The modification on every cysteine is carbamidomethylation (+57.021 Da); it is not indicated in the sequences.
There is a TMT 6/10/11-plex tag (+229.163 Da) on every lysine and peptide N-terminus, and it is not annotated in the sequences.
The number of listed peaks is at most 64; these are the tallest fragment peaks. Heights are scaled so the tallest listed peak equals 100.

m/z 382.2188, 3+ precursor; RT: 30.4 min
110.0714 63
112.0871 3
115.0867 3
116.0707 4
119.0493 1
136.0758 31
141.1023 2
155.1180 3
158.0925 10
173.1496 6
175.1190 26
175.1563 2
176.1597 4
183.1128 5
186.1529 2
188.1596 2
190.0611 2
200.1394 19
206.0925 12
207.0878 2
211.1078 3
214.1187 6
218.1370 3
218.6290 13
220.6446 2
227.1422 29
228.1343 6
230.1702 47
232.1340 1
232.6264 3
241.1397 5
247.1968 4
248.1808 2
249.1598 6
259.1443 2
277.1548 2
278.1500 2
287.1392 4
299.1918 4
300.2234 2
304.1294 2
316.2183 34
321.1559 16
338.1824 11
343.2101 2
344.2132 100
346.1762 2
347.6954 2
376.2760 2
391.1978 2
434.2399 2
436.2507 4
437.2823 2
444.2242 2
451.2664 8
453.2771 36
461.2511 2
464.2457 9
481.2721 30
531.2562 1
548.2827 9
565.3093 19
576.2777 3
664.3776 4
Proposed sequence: NHVNLYR
Confidence: 0.99
PTMs: only the fixed ones | Calculated monoisotopic mass: 1143.6352 Da | Mass error: -0.5 ppm | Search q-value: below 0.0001 | Protein match: Phospholipid-transporting ATPase IA (Atp8a1, P70704) | Residues: 1117-1123 | Organism: Mus musculus | Observed mass: 1143.635 Da | Order not shown by the fragments: none
Ions assigned:
- 110.0714: imm(H)
- 112.0871: imm(R-NH3)
- 136.0758: imm(Y)
- 158.0925: y1-NH3
- 175.1190: y1
- 200.1394: int. NL-CO
- 214.1187: int. VN
- 228.1343: int. NL
- 230.1702: whole tag
- 232.1340: b2-H2O++
- 232.6264: b2-NH3++
- 241.1397: b2++
- 249.1598: int. LY-CO
- 277.1548: int. LY
- 316.2183: a1
- 321.1559: y2-NH3
- 338.1824: y2
- 344.2132: b1
- 347.6954: b4++
- 391.1978: int. NLY
- 434.2399: y3-NH3
- 451.2664: y3
- 453.2771: a2
- 464.2457: b2-NH3
- 481.2721: b2
- 548.2827: y4-NH3
- 565.3093: y4
- 664.3776: y5

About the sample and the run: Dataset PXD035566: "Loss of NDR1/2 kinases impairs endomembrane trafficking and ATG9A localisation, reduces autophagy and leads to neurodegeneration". The sample under study is from Mus musculus. Conditions of this sample: strain: C57BL/6J background; material: hippocampus; time: postnatal day 20; extract: total proteome (phospho-enrichment flow-through), high-pH reversed-phase fraction; tmt mix: 5 control and 5 Ndr1/2 double knockout hippocampi; fraction: high-pH fraction 4. Proteins were subjected to digestion with trypsin. Fragmentation: HCD; instrument: Orbitrap Eclipse.